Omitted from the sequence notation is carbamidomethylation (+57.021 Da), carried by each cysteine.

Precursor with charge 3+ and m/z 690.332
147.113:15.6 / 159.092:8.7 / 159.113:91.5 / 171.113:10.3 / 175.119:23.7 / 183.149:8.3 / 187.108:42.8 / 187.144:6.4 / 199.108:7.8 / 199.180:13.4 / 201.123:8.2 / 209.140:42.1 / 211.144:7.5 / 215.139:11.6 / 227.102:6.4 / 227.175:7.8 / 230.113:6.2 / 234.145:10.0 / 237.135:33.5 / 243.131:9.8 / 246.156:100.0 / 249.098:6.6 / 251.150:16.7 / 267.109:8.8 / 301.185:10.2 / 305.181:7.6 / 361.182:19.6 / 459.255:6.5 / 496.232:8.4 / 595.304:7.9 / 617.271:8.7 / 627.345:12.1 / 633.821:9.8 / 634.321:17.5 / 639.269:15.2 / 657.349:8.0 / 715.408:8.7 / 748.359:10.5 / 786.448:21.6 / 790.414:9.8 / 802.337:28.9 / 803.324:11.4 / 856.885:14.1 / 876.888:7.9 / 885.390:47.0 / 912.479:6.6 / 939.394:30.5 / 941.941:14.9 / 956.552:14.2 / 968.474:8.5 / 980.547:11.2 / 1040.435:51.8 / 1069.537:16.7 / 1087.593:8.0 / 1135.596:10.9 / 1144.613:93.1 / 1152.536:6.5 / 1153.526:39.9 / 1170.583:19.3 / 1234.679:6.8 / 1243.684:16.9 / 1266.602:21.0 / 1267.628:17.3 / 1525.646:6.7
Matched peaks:
175.119	y1 +R
246.156	y2 +A
361.182	y3 +D
639.269	y5 +YD
802.337	y6 +Y
939.394	y7 +H
1040.435	y8 +T
1153.526	y9 +L
1266.602	y10 +L
748.359	y12(2+) +TQ
856.885	y14(2+) +GC
885.390	y15(2+) +G
941.941	y16(2+) +I
187.108	b2 +SV
1267.628	b12
634.321	b12(2+)
876.888	y15-NH3(2+)
159.113	a2
171.113	int(IG)
187.144	int(LT-CO)
199.180	int(LL-CO)
215.139	int(LT)
227.175	int(LL)
230.113	int(TQ)
Putative peptide: SVIGGCTQLLTHYYDDAR
Match confidence: firm, 99%
Close rivals: none close
Formula: C89H137N25O30S
From protein: Long-chain-fatty-acid--CoA ligase 6 (Acsl6, Q91WC3)
Residues: 73-90
Species: Mus musculus
Stretches of unproven order: S1-V2, G5-C6, T7-Q8, Y14-D15
Likely also present: HVGMAVAGLLADAR [z=2] - b2 237.135, b5 496.232, b6 595.304, y7 715.408, y8 786.448, y10 956.552, y11 1087.593, b12 1135.596, y12 1144.613, y13 1243.684

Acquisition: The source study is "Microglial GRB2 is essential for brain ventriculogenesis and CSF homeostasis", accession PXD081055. Organism: Mus musculus. Protease used: trypsin. Acquired on Q Exactive Plus with HCD.